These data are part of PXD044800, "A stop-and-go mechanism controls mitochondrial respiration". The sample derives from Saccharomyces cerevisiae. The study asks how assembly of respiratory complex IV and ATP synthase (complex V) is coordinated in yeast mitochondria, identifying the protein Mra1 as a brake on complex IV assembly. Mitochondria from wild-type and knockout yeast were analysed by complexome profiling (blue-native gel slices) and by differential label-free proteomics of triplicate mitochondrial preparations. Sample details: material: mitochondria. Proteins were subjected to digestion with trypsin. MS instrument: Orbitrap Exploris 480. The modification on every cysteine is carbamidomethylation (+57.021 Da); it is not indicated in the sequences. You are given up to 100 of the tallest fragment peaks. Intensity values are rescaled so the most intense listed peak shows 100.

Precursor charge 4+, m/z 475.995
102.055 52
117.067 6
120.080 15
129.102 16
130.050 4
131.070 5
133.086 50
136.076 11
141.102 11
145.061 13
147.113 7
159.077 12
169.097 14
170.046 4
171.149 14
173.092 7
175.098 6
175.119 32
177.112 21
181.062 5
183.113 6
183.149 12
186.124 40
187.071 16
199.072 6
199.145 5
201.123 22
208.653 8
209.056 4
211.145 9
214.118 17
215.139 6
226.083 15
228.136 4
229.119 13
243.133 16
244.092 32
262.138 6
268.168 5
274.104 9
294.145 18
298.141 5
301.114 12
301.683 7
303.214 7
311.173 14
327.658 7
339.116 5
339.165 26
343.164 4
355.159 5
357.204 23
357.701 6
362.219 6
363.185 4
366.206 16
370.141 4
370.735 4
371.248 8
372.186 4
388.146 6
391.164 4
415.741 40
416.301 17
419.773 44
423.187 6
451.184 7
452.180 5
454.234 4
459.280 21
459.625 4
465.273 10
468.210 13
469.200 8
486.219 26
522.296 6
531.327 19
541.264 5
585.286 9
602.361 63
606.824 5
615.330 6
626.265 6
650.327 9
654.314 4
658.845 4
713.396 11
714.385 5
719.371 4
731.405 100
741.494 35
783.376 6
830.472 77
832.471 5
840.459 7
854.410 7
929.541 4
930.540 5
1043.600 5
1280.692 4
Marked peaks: 175.119 [y1 +R], 303.214 [y2 +K], 416.301 [y3 +L], 208.653 [y3^2], 531.327 [y4 +D], 602.361 [y5 +A], 301.683 [y5^2], 731.405 [y6 +E], 366.206 [y6^2], 830.472 [y7 +V], 415.741 [y7^2], 929.541 [y8 +V], 465.273 [y8^2], 522.296 [y9^2 +N], 615.330 [y11^2 +GE], 658.845 [y12^2 +S], 244.092 [b2 +EN], 486.219 [b4 +LE], 585.286 [b5 +V], 713.396 [y6-H2O], 714.385 [y6-NH3], 357.204 [y6-H2O^2], 606.824 [y11-NH3^2], 650.327 [y12-NH3^2], 226.083 [b2-H2O], 339.165 [b3-H2O], 468.210 [b4-H2O], 469.200 [b4-NH3], 654.314 [b6-H2O], 102.055 [a1], 117.067 [internal SG-CO], 145.061 [internal SG], 159.077 [internal GE-CO], 171.149 [internal VV-CO], 186.124 [internal NV-CO], 187.071 [internal GE], 199.145 [internal VV], 201.123 [internal EV-CO], 214.118 [internal NV], 215.139 [internal LE-CO], 228.136 [internal NL], 229.119 [internal EV], 243.133 [internal LE], 274.104 [internal SGE], 301.114 [internal GEN], 343.164 [internal ENV], 388.146 [internal SGEN], 930.540 [y8 13C]
Best candidate: ENLEVSGENVVEADLKR
Estimated confidence: almost certain, 99%
Modified residues: none | Chemical formula: C79H133N23O31 | Theoretical neutral mass: 1899.9538 Da | Intensity explained: 64% | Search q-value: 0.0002 | Source protein: Cytochrome b-c1 complex subunit 2, mitochondrial (QCR2, P07257) | Order taken from the database: E1-N2, L3-E4, G7-E8